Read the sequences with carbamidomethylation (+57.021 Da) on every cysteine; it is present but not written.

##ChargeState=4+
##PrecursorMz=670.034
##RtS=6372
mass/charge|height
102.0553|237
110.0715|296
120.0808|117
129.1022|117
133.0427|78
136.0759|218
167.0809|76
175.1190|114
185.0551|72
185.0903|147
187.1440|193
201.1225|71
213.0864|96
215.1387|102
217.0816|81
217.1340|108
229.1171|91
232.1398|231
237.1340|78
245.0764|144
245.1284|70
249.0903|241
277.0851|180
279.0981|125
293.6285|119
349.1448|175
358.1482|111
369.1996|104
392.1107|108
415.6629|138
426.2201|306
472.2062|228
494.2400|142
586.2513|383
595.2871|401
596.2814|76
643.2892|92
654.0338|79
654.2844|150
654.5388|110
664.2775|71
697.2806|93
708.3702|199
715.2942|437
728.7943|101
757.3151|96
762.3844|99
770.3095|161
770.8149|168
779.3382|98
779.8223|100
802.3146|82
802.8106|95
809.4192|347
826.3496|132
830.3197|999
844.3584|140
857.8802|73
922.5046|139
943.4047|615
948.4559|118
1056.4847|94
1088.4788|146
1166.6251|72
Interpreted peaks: 175.12: y1 +R, 232.14: y2 +G, 369.20: y3 +H, 426.22: y4 +G, 586.25: y5 +C, 293.63: y5++, 715.29: y6 +E, 358.15: y6++, 830.32: y7 +D, 415.66: y7++, 943.40: y8 +I, 472.21: y8++, 1056.48: y9 +I, 857.88: y14++, 277.09: b2 +M(+15.99)E, 392.11: b3 +D, 697.28: y6-H2O, 349.14: y6-H2O++, 213.09: b2-CH4SO, 802.31: b13-H2O++, 802.81: b13-NH3++, 249.09: a2, 654.03: prec-CH4SO++++, 187.14: int(TI-CO), 201.12: int(ID-CO), 215.14: int(TI), 217.08: int(ED-CO), 229.12: int(ID), 245.08: int(ED), 102.06: immonium E, 110.07: immonium H, 133.04: immonium C(cam), 136.08: immonium Y, 654.28: prec-CH4SO++++ isotope, 654.54: prec-CH4SO++++ 2nd isotope
Top hit: M(+15.99)EDEEELAHQYETIIDECGHGR
P(correct): 99%
Matched intensity: 64%
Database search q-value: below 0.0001
Source protein: Synaptic vesicle glycoprotein 2B (Sv2b, Q8BG39)
Protein's organism: Mus musculus
Residues the ladder does not order: M1-E2, E4-A8, H9-T13
Likely interfering peptide: VHYENNSPFLTITSMTR (3+, m/z 670.66): 237.13: b2, 494.24: y4, 595.29: y5, 708.37: y6, 809.42: y7, 844.36: b7, 922.50: y8, 1088.48: b9, 1166.63: y10

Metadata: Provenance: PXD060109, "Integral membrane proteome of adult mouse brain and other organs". Sample source (organism): Mus musculus. Recorded for this sample: genotype: wild type; material: forebrain; extract: integral membrane fraction (carbonate-extracted); time: adult. The proteins were cleaved with trypsin.